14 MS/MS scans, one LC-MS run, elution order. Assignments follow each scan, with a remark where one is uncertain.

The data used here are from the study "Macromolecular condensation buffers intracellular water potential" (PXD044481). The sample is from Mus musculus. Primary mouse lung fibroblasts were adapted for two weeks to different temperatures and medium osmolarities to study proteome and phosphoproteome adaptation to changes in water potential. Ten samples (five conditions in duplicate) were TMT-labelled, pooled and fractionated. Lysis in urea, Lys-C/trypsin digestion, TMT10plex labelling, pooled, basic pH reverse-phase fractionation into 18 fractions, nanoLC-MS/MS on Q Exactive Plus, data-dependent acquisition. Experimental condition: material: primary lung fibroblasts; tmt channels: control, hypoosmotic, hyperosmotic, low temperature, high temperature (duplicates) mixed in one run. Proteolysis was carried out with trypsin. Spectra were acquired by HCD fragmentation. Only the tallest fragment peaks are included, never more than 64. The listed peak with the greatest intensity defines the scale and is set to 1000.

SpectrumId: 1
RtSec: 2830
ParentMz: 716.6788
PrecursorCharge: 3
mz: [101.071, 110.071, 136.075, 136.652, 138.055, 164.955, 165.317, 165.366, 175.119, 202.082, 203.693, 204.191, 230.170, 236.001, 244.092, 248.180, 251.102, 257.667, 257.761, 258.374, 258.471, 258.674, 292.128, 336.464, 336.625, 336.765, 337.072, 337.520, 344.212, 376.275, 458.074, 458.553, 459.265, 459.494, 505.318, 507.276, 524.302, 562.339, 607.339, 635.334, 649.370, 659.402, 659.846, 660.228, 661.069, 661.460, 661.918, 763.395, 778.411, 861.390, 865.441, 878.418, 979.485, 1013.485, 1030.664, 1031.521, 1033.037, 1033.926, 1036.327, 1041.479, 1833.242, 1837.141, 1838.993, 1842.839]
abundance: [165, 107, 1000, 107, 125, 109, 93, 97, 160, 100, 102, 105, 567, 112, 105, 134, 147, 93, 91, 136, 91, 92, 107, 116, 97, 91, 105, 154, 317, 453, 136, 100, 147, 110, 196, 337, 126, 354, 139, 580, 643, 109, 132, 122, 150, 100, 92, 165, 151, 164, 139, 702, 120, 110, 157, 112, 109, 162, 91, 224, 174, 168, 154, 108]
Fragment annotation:
136.075	imm. Y
878.418	b5
649.370	y4
635.334	b3
230.170	intact tag
376.275	y1
562.339	y3
507.276	b2
344.212	b1
1041.479	b6
505.318	y2
101.071	imm. Q
763.395	b4
861.390	b5-NH3
778.411	y5
607.339	a3
865.441	y6
979.485	y7
1013.485	a6
292.128	internal YQ
244.092	internal QN[+0.9840]
202.082	internal NS
Proposed peptide: [+229.1629]-NYQQN[+0.9840]YQNSESGEK[+229.1629]
Match confidence: secure
Precursor error: -1.3 ppm | Cleavages seen: 13 of 13 | Order taken from the database: none

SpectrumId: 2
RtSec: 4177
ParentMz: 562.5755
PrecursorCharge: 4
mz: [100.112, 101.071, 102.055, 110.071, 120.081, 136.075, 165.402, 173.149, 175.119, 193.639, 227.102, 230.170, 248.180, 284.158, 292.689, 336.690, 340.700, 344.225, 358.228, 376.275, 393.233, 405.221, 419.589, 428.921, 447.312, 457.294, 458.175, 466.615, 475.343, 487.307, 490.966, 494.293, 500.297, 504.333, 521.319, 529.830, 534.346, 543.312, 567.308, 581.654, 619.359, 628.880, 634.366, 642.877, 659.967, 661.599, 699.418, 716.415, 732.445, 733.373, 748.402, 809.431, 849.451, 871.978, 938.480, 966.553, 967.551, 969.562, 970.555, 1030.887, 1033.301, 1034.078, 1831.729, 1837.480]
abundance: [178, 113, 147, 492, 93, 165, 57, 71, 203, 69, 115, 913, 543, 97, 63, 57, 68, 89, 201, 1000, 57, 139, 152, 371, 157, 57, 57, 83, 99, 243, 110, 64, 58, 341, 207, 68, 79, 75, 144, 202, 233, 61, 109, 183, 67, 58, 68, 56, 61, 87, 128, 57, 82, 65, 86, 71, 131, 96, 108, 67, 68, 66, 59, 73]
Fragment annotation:
376.275	y1
230.170	intact tag
428.921	b7(3+)
504.333	y2
487.307	y2-NH3
619.359	y3
521.319	b5-NH3(2+)
581.654	b11(3+)
642.877	b7(2+)
102.055	imm. E
748.402	y4
101.071	imm. Q
634.366	b7-NH3(2+)
466.615	b8(3+)
849.451	y5
543.312	b10(3+)
193.639	b1(2+)
529.830	b5(2+)
699.418	b8(2+)
871.978	b11(2+)
500.297	b9(3+)
Proposed peptide: [+229.1629]-RMSPK[+229.1629]PELTEDQK[+229.1629] picked at isotope +1
Match confidence: secure
Cleavages seen: 8 of 12 | Order taken from the database: M2-K5, P6-E7

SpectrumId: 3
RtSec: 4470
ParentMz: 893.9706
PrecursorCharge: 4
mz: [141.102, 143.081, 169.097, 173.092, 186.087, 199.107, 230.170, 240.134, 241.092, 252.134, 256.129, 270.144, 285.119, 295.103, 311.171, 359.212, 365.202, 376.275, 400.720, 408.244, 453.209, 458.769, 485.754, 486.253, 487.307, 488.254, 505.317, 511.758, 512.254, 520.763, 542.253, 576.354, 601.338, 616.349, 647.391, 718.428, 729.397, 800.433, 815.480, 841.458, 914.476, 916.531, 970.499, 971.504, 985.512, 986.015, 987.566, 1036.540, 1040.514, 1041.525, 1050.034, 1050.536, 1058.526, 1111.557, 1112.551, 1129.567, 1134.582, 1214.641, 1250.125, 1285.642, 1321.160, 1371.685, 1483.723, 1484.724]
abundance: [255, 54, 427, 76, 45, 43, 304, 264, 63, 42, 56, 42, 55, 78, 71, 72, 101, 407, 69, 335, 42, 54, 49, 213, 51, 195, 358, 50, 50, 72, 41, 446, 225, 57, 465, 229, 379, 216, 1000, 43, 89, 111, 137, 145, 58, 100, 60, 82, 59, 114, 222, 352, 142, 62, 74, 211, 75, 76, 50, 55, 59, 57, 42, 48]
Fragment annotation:
376.275	y1
230.170	intact tag
601.338	b3
488.254	b2
359.212	b1
1484.724	b24(2+)
Proposed peptide: [+229.1629]-EEITITSGEWEVLGRHGSN[+0.9840]IWVDEARK[+229.1629] picked at isotope +2
Match confidence: favoured
Competing matches: [+229.1629]-EEITITSGEWEVLGRHGSNIWVDEARK[+229.1629] picked at isotope +3 (outside chance)

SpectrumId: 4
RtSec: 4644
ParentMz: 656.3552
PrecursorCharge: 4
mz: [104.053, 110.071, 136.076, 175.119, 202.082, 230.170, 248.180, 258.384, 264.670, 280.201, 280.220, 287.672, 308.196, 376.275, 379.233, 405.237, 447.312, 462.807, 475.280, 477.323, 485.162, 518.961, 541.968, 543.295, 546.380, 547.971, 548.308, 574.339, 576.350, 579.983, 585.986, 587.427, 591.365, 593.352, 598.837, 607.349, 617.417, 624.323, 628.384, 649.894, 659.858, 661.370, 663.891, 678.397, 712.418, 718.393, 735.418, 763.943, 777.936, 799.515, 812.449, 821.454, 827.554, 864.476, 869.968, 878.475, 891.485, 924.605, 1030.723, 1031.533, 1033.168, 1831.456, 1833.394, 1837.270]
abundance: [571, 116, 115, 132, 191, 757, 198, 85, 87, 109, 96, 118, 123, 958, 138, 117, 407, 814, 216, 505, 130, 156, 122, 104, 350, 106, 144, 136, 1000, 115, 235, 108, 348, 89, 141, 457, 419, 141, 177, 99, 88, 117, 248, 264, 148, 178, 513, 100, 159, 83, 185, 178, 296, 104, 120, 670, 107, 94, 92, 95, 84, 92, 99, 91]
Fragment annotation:
376.275	y1
230.170	intact tag
878.475	b11(2+)
104.053	imm. M
735.418	y5
477.323	y2
607.349	b6(2+)
591.365	y3
678.397	y4
663.891	b7(2+)
585.986	b11(3+)
475.280	b8(3+)
202.082	internal SN
812.449	b10-H2O(2+)
821.454	b10(2+)
718.393	y5-NH3
777.936	b9(2+)
518.961	b9(3+)
712.418	b8(2+)
548.308	b10(3+)+i
598.837	b6-NH3(2+)
574.339	y3-NH3
869.968	b11-NH3(2+)
287.672	y3-NH3(2+)
661.370	y4-NH3
405.237	b6(3+)
587.427	b1
547.971	b10(3+)
Proposed peptide: [+229.1629]-K[+229.1629]PDREEIPMSNMGSNTK[+229.1629] picked at isotope +1
Match confidence: secure
Cleavages seen: 12 of 16 | Order taken from the database: P2-E6

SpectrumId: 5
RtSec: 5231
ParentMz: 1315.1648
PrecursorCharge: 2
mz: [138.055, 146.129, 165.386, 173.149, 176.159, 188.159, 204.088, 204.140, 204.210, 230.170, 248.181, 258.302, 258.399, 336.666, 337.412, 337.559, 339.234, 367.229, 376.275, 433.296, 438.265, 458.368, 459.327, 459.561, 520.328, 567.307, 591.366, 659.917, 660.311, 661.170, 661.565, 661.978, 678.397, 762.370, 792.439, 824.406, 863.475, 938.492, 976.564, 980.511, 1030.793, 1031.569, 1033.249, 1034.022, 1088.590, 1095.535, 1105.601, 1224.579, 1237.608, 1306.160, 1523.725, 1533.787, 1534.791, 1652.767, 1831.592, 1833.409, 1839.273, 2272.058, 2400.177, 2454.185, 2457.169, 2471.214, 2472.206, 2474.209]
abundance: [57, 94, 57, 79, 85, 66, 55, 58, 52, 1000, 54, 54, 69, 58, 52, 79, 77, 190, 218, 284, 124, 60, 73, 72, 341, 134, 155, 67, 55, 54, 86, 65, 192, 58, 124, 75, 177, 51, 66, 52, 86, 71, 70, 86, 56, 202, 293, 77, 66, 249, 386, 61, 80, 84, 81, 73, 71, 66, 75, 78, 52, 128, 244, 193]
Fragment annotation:
230.170	intact tag
1523.725	b11
520.328	y3
1105.601	y9
433.296	y2
1306.160	precursor-NH3(2+)
376.275	y1
1095.535	b7
678.397	y5
367.229	b1
863.475	y7
591.366	y4
567.307	b3
438.265	b2
792.439	y6
1652.767	b12
1534.791	y13+i
1224.579	b8
339.234	a1
824.406	b5
976.564	y8
1533.787	y13
762.370	b11(2+)
980.511	b6
Proposed peptide: [+229.1629]-HAEQERDELADEIANSASGK[+229.1629] picked at isotope +1
Match confidence: secure
Cleavages seen: 16 of 19 | Order taken from the database: Q4-E5, L9-D11

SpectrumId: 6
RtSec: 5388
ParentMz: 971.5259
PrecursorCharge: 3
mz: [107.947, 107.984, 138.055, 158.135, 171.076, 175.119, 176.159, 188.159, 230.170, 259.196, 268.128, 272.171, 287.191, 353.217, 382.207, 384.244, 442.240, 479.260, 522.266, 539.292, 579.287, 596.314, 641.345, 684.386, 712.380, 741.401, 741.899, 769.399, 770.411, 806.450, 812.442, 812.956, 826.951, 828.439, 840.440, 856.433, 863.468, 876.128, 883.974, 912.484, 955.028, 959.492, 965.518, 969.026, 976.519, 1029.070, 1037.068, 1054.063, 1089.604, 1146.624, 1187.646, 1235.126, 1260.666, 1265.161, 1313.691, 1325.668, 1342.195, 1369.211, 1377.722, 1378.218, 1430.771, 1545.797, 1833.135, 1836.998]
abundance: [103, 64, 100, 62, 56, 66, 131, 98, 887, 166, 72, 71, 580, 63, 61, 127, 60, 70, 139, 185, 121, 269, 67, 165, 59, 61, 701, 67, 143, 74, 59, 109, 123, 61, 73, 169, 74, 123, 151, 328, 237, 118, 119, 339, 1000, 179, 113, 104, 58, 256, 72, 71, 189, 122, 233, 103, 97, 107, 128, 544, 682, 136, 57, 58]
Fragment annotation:
976.519	y10
230.170	intact tag
741.899	b12(2+)
1430.771	y15
287.191	b1
969.026	b17(2+)
912.484	b16(2+)
596.314	y6
1146.624	y12
1313.691	y26(2+)
1260.666	y13
539.292	y5
1029.070	y19(2+)
856.433	b8
259.196	a1
684.386	b11(2+)
883.974	b15(2+)
770.411	b13(2+)
522.266	y5-NH3
1545.797	y16
384.244	b2
826.951	b14(2+)
876.128	y26(3+)
1265.161	y25(2+)
579.287	y6-NH3
965.518	precursor-H2O(3+)
959.492	y10-NH3
1054.063	b19(2+)
806.450	y8
863.468	y9
1187.646	b22(2+)
268.128	internal PP[+15.9949]G
272.171	y2
769.399	b7
641.345	b5
175.119	y1
828.439	a8
442.240	y4
712.380	b6
1089.604	y11
171.076	internal P[+15.9949]G
Proposed peptide: [+229.1629]-GPP[+15.9949]GSAGSPGK[+229.1629]DGLNGLP[+15.9949]GPIGPP[+15.9949]GPR
Match confidence: favoured

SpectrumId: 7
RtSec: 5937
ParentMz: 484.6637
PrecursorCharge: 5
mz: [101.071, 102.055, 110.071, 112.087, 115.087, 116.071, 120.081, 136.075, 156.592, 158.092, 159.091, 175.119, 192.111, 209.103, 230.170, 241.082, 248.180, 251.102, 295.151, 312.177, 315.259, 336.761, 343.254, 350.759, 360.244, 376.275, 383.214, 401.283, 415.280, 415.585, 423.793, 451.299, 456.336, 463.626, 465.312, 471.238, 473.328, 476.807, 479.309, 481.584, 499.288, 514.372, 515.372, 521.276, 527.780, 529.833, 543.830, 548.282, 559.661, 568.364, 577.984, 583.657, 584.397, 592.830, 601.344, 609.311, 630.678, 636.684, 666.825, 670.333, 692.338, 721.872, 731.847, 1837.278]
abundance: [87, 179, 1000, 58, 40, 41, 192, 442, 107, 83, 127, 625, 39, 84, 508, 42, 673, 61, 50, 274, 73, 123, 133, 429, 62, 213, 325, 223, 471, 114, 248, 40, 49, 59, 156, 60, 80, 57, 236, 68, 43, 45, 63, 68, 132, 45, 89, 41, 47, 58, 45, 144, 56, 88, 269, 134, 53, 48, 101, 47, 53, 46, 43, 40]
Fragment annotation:
110.071	imm. H
175.119	y1
230.170	intact tag
415.280	b3(2+)
136.075	imm. Y
350.759	b2(2+)
383.214	y3
312.177	y2
601.344	b6(2+)
479.309	b4(2+)
102.055	imm. E
583.657	b10(3+)
609.311	y9(2+)
343.254	b1
527.780	y8(2+)
159.091	imm. W
156.592	y2(2+)
666.825	y10(2+)
543.830	b5(2+)
592.830	b6-NH3(2+)
101.071	imm. Q
209.103	internal AH
158.092	y1-NH3
315.259	a1
471.238	y7(2+)
112.087	imm. R-NH3
295.151	y2-NH3
548.282	internal DYIR
192.111	y3(2+)
Proposed peptide: [+229.1629]-IK[+229.1629]EQEDYIRDWTAHR picked at isotope +1
Match confidence: secure
Cleavages seen: 12 of 14 | Order taken from the database: R9-D10, W11-T12

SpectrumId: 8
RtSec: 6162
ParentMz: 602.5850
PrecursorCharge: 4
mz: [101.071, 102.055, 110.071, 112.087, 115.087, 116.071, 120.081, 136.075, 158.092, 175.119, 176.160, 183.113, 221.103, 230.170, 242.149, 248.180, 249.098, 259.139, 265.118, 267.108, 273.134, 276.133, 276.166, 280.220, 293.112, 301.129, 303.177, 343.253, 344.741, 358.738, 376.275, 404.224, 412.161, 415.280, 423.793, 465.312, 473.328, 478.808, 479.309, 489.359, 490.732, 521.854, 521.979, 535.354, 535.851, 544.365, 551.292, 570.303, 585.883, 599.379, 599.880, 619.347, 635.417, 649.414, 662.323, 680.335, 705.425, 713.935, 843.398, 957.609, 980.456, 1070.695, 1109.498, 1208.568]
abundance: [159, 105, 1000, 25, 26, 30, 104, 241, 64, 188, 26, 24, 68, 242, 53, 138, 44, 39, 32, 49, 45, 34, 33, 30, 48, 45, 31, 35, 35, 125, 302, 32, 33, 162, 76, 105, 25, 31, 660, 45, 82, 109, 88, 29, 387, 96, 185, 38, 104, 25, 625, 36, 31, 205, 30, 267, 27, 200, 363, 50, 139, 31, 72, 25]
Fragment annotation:
110.071	imm. H
479.309	b4(2+)
599.880	b6(2+)
535.851	b5(2+)
843.398	y6
680.335	y5
230.170	intact tag
136.075	imm. Y
649.414	b7(2+)
713.935	b8(2+)
175.119	y1
551.292	y4
415.280	b3(2+)
101.071	imm. Q
980.456	y7
358.738	b2(2+)
102.055	imm. E
120.081	imm. F
521.979	b9(3+)
490.732	y7(2+)
1109.498	y8
158.092	y1-NH3
242.149	internal LQ
957.609	b4
267.108	internal EH
293.112	internal YE
273.134	internal HY-CO
301.129	internal HY
249.098	internal EH-H2O
259.139	y2-NH3
619.347	b11(3+)
276.133	internal FQ
276.166	y2
265.118	internal YE-CO
404.224	y3
1070.695	b5
662.323	y5-H2O
705.425	b8-NH3(2+)
1208.568	y9
112.087	imm. R-NH3
Proposed peptide: [+229.1629]-K[+229.1629]ELQIQVEHYEFQTR picked at isotope +1
Match confidence: secure
Cleavages seen: 13 of 14 | Order taken from the database: K1-E2

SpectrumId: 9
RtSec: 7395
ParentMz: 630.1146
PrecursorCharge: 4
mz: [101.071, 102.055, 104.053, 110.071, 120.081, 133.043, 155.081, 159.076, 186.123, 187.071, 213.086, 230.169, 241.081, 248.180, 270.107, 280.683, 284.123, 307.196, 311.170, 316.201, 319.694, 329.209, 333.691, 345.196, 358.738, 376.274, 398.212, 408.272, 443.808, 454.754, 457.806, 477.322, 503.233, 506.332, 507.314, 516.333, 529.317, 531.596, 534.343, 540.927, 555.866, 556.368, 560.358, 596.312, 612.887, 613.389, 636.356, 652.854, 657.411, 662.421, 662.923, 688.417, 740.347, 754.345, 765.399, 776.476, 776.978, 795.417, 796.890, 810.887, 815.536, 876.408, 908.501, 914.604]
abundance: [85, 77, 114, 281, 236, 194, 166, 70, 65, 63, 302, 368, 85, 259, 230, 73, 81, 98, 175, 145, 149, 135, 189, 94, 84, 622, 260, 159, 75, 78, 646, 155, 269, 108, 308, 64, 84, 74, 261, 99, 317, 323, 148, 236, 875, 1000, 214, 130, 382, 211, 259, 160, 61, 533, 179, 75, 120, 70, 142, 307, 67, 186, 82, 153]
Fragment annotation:
613.389	b7(2+)+i
612.887	b7(2+)
457.806	b4(2+)
376.274	y1
230.169	intact tag
556.368	b6(2+)+i
555.866	b6(2+)
507.314	y2
662.923	b8(2+)+i
636.356	y3
662.421	b8(2+)
765.399	y4
311.170	internal PVN
408.272	b3(2+)
914.604	b4
776.978	b10(2+)+i
104.053	imm. M
506.332	b5(2+)
101.071	imm. Q
358.738	b2(2+)
102.055	imm. E
776.476	b10(2+)
815.536	b3
Proposed peptide: [+229.1629]-K[+229.1629]EVVPVNVLDAQEEMK[+229.1629] picked at isotope +2
Match confidence: probable
Cleavages seen: 12 of 15 | Order taken from the database: K1-E2, L9-D10, A11-Q12

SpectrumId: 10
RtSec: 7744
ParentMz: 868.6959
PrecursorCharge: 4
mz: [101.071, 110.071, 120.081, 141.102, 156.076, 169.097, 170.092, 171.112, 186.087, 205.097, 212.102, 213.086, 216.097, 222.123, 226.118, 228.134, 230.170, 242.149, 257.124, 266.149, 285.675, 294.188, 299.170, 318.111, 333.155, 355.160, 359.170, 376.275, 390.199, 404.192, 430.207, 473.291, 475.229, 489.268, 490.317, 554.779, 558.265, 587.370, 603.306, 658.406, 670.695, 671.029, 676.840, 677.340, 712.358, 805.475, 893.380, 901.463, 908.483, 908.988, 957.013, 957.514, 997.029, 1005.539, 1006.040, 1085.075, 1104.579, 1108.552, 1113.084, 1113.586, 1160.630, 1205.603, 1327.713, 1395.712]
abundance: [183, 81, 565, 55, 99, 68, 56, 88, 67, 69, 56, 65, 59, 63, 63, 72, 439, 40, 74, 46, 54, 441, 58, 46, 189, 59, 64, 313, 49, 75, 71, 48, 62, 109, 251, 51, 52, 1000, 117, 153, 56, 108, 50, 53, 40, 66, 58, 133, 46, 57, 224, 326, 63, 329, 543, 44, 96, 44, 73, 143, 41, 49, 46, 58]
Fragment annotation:
587.370	y3
120.081	imm. F
294.188	y3(2+)
230.170	intact tag
957.514	y16(2+)+i
376.275	y1
490.317	y2
957.013	y16(2+)
333.155	b3
101.071	imm. Q
658.406	y4
1113.586	y20(2+)+i
671.029	y17(3+)+i
1104.579	y20-NH3(2+)
171.112	internal GI
404.192	b4
257.124	internal GQA
1113.084	y20(2+)
228.134	internal GIG
430.207	internal PAFN
205.097	b2
169.097	internal PA
186.087	internal GQ
805.475	y5
226.118	internal APG
997.029	y17-NH3(2+)
475.229	b5
355.160	internal PGAE
216.097	internal GGT
893.380	b9
299.170	internal GIGA
908.988	y15(2+)+i
212.102	internal PN
670.695	y17(3+)
141.102	internal PA-CO
285.675	y3-NH3(2+)
558.265	b6-H2O
1205.603	b25(2+)
473.291	y2-NH3
318.111	internal MEG
908.483	y15(2+)
266.149	internal PPA
1327.713	y11
1160.630	y21-H2O(2+)
242.149	internal IGA
Proposed peptide: FGQAATMEGIGAIGGTPPAFNRPAPGAEFAPNK[+229.1629]
Match confidence: secure
Precursor error: -1.8 ppm | Cleavages seen: 16 of 32 | Order taken from the database: F1-G2, T6-G9, I10-I13, G14-T16, A19-R22, P23-P25, G26-E28

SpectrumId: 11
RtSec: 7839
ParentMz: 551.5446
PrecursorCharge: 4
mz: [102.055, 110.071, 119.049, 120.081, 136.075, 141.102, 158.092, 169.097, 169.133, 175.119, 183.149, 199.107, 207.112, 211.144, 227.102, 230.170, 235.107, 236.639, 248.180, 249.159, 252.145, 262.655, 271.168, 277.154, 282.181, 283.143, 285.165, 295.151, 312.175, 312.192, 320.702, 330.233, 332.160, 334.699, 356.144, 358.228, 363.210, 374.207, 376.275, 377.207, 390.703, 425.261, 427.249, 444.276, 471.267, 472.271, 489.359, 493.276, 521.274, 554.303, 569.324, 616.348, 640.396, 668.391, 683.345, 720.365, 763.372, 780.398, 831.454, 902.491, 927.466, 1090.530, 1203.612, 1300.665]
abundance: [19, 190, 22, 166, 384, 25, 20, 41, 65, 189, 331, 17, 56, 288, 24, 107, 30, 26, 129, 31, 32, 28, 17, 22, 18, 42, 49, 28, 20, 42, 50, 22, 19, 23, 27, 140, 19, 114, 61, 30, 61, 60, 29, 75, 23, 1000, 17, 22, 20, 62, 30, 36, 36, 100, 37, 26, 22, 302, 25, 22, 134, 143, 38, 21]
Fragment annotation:
472.271	b2
136.075	imm. Y
183.149	internal PL-CO
780.398	y6
211.144	internal PL
110.071	imm. H
175.119	y1
120.081	imm. F
1090.530	y8
358.228	b1
927.466	y7
374.207	internal PLY
230.170	intact tag
668.391	b4
444.276	a2
554.303	y4
390.703	y6(2+)
425.261	y3
207.112	internal YA-CO
169.097	internal AP
1203.612	y9
683.345	y5
640.396	a4
249.159	internal LY-CO
569.324	b3
235.107	internal YA
295.151	y2-NH3
356.144	internal PEE
831.454	b5
141.102	internal AP-CO
227.102	internal PE
330.233	a1
277.154	internal LY
763.372	y6-NH3
902.491	b6
1300.665	y10
312.175	y2
158.092	y1-NH3
521.274	internal PLYF
332.160	internal YAP
102.055	imm. E
282.181	internal APL
199.107	internal PE-CO
Proposed peptide: [+229.1629]-QNPVYAPLYFPEELHR picked at isotope +1
Match confidence: secure
Cleavages seen: 15 of 15 | Order taken from the database: none

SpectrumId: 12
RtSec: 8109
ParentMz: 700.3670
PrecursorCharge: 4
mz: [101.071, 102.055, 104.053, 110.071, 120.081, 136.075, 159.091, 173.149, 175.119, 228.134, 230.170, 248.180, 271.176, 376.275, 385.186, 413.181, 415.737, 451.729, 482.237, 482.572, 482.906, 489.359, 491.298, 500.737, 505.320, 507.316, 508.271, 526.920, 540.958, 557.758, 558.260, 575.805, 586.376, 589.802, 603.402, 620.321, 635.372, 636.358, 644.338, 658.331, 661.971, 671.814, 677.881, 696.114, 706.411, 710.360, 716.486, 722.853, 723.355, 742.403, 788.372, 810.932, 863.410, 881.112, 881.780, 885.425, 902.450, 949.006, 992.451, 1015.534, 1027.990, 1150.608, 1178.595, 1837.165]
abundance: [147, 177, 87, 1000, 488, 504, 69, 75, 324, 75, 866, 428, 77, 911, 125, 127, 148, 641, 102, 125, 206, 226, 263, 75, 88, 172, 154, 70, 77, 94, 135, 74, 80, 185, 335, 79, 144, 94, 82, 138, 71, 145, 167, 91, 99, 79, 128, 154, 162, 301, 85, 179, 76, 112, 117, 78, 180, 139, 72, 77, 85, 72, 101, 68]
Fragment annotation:
110.071	imm. H
376.275	y1
230.170	intact tag
451.729	b6(2+)
136.075	imm. Y
603.402	y3
742.403	y11(2+)
489.359	y2
482.906	b10(3+)+2i
589.802	b8(2+)
902.450	b6
810.932	y12(2+)
102.055	imm. E
677.881	y10(2+)
723.355	b10(2+)+i
508.271	b7(2+)
722.853	b10(2+)
949.006	y14(2+)
658.331	b9(2+)
716.486	y4
482.572	b10(3+)+i
482.237	b10(3+)
1178.595	b8
696.114	precursor-NH3(4+)
104.053	imm. M
788.372	b11(2+)
586.376	y3-NH3
885.425	b6-NH3
1015.534	b7
540.958	y12(3+)
228.134	internal IN
992.451	b15(2+)
1150.608	a8
661.971	b15(3+)
Proposed peptide: [+229.1629]-TREGNDLYHEMIESGVINLK[+229.1629] with a sodium ion in place of a proton (+21.982 Da); the site is not settled
Match confidence: probable

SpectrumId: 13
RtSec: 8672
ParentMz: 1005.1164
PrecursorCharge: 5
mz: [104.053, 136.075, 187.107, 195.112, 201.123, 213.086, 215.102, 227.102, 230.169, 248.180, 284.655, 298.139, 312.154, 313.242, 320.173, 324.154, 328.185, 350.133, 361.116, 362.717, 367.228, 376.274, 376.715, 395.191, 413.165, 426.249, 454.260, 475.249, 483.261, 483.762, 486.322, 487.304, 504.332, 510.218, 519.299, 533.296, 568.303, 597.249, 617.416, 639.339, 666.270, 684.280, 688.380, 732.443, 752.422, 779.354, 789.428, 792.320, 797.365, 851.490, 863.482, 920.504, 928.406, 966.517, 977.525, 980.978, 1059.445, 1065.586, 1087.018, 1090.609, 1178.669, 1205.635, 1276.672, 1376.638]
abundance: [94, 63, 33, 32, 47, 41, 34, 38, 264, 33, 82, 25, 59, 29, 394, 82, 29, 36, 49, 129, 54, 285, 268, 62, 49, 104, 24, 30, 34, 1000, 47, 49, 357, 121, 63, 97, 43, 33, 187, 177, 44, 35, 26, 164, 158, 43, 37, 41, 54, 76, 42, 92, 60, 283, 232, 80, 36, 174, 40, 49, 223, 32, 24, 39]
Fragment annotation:
483.762	b7(2+)
320.173	b4(2+)
504.332	y2
376.274	y1
966.517	b7
376.715	b5(2+)
230.169	intact tag
977.525	y7
1178.669	b9
617.416	y3
639.339	b4
1065.586	b8
732.443	y4
752.422	b5
510.218	internal PPEAD
426.249	b6(2+)
533.296	b8(2+)
104.053	imm. M
920.504	y6
324.154	internal PPE
284.655	b3(2+)
851.490	b6
136.075	imm. Y
395.191	internal PPEA
312.154	internal PDV
367.228	b1
361.116	internal GGMD
413.165	internal PEAD
487.304	y2-NH3
1090.609	y8
201.123	internal SI
486.322	y2-H2O
568.303	b3
863.482	y5
213.086	internal PD
227.102	internal PE
350.133	internal YAD
215.102	internal VD
187.107	internal VD-CO
597.249	internal PPEADS
1205.635	y9
195.112	internal PP
475.249	b7-NH3(2+)
328.185	internal LVD
688.380	internal SDQK[+229.1629]
298.139	internal PEA
1276.672	y10
454.260	b2
Proposed peptide: [+229.1629]-HSNALVDVLPPEADSSIMMLTSDQK[+229.1629]PDVMYADIGGMDIQK[+229.1629] picked at isotope +2
Match confidence: probable
Cleavages seen: 19 of 39 | Order taken from the database: P10-Y30

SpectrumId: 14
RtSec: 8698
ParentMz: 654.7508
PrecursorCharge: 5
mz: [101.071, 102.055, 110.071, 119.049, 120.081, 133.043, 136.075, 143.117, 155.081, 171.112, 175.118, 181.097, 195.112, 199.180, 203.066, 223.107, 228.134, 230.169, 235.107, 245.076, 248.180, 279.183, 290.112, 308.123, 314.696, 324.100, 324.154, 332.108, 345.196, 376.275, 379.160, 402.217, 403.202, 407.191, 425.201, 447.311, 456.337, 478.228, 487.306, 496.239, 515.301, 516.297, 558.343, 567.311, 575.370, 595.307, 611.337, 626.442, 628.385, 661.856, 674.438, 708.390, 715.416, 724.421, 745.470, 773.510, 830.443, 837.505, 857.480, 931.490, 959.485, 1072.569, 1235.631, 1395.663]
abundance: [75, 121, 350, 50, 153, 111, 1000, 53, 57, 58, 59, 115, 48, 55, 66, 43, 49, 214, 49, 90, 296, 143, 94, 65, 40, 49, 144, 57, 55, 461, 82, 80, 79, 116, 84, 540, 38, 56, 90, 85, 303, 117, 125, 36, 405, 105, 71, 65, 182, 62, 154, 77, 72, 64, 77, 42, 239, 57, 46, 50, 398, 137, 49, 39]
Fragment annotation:
136.075	imm. Y
447.311	y2
376.275	y1
575.370	y3
959.485	b7
515.301	b3
830.443	b6
230.169	intact tag
628.385	b4
674.438	y4
324.154	internal PPE
1072.569	b8
558.343	y3-NH3
102.055	imm. E
133.043	imm. C(cam)
595.307	internal PPETAV
290.112	internal GSY-H2O
487.306	a3
245.076	internal DE
496.239	internal PPETA
425.201	internal PPET
379.160	internal GSYA
402.217	b2
745.470	y5
101.071	imm. Q
715.416	b5
611.337	internal PETAVL
203.066	internal SD
308.123	internal GSY
171.112	internal GI
332.108	internal SDE
345.196	b1
143.117	internal GI-CO
931.490	a7
235.107	internal YA
1235.631	b9
324.100	internal YC[+57.0215]
228.134	internal VQ
195.112	internal PP
1395.663	b10
Proposed peptide: [+229.1629]-DGILSDEIYC[+57.0215]PPETAVLLGSYAVQAK[+229.1629] picked at isotope +2
Match confidence: secure
Cleavages seen: 15 of 25 | Order taken from the database: P11-Y21